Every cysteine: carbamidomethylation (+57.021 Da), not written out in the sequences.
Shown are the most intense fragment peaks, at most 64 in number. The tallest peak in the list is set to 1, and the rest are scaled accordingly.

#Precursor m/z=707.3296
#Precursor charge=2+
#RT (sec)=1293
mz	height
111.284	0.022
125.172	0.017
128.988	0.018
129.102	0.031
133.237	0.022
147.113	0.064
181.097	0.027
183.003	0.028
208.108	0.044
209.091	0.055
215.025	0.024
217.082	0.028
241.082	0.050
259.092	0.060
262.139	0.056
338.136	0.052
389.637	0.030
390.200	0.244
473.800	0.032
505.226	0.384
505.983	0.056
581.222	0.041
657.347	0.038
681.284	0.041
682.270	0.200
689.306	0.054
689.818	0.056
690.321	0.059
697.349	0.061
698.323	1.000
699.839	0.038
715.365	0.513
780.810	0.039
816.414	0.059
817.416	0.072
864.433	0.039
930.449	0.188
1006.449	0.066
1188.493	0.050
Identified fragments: 129.102: y(1)-H2O | 147.113: y(1) | 208.108: b(2)-H2O | 209.091: b(2)-NH3 | 241.082: int(EE-H2O) | 259.092: int(EE) | 262.139: y(2) | 338.136: b(3)-NH3 | 390.200: y(4) | 505.226: y(5) | 581.222: b(5)-NH3 | 681.284: b(6)-H2O | 682.270: b(6)-NH3 | 697.349: y(7)-H2O | 698.323: p-H2O++ | 715.365: y(7) | 816.414: y(8) | 930.449: y(9) | 1006.449: b(9)-H2O
Best match: QPEENTPLN(deam)GADK (99%)
Modified residues: deamidation on N9; Formula: C58H92N16O25; Mass error: +1.9 ppm; Backbone bonds with an ion: 7 of 12; Taxon: Homo sapiens; Residues the ladder does not order: Q1-E4, P7-L8, G10-A11

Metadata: Origin (species): Homo sapiens. Peptides were produced with trypsin as the protease. Ions fragmented via HCD.